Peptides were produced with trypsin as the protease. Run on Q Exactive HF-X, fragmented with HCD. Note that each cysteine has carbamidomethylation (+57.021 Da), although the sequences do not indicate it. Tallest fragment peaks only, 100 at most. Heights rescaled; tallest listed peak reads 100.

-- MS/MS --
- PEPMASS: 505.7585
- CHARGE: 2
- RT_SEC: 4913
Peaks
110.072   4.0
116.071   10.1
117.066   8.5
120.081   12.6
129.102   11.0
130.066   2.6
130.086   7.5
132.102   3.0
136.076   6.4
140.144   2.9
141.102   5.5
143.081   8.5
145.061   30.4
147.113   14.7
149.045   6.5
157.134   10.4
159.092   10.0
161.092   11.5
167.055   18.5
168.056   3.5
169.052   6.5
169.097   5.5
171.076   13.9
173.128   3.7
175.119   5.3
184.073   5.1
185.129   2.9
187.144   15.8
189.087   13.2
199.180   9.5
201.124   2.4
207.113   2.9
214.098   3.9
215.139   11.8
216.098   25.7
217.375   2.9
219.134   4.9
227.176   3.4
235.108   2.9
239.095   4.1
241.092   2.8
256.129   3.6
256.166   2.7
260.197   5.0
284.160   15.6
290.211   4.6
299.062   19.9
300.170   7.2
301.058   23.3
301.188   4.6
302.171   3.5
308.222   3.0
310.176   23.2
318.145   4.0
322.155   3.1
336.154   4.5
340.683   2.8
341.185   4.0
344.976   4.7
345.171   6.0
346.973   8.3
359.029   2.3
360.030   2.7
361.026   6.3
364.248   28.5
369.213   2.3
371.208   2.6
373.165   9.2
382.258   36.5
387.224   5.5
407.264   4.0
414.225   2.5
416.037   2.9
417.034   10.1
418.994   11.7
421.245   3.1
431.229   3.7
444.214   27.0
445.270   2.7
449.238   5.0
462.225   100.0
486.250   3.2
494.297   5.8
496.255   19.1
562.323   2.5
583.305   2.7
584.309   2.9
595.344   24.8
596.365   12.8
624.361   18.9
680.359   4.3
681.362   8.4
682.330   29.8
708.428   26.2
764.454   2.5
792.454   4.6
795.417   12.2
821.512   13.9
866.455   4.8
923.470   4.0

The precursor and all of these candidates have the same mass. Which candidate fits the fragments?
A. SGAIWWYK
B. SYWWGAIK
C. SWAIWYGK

Pick A, SGAIWWYK.

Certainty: secure
Fragment annotation:
- a_2, 117.066
- y_1-H2O, 129.102
- y_1-NH3, 130.086
- imm Y, 136.076
- b_2, 145.061
- y_1, 147.113
- imm W, 159.092
- b_3, 216.098
- y_2, 310.176
- int AIW, 371.208
- int IWW, 486.250
- y_3, 496.255
- y_4, 682.330
- y_5, 795.417
- y_6, 866.455
- y_7, 923.470